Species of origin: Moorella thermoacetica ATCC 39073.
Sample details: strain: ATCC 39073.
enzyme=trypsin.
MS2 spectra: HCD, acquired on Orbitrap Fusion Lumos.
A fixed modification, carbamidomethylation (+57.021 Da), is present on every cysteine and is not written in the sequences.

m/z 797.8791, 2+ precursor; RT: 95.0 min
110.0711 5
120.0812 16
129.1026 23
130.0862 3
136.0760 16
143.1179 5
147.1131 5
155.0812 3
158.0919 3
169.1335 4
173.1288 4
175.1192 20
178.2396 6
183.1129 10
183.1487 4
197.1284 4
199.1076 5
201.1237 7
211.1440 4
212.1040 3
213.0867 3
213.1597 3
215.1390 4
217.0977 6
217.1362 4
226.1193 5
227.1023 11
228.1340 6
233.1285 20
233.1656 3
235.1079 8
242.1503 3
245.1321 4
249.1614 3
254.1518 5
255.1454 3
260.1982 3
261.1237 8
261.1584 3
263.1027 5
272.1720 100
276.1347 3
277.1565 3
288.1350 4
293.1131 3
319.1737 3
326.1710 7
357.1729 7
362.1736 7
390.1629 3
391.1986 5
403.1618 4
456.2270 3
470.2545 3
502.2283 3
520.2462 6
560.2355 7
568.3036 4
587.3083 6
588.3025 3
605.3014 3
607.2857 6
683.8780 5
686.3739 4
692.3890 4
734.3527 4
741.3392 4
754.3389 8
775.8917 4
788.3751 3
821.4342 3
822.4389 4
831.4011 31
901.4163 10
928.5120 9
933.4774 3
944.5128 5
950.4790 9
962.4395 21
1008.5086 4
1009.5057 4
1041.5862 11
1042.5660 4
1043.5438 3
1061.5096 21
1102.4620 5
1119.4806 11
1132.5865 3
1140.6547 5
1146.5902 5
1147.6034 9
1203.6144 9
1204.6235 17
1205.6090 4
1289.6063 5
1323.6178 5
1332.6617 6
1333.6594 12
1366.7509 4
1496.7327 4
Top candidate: LSADFVMPEAFDPR
Assignment confidence: fairly confident
Alternatives: none close
PTMs: none
Mass error: -3.8 ppm
Intensity explained: 36%
Backbone bonds with an ion: 9 of 13
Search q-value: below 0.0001
Marked peaks:
- y1, 175.1192
- y2, 272.1720
- y5, 605.3014
- y6, 734.3527
- y7, 831.4011
- y8, 962.4395
- y13(2+), 741.3392
- b2, 201.1237
- b10, 1061.5096
- y1-NH3, 158.0919
- y2-NH3, 255.1454
- b2-H2O, 183.1129
- b3-H2O, 254.1518
- a2, 173.1288
- internal-DFV, 362.1736
- internal-PEAFD, 560.2355
- imm F, 120.0812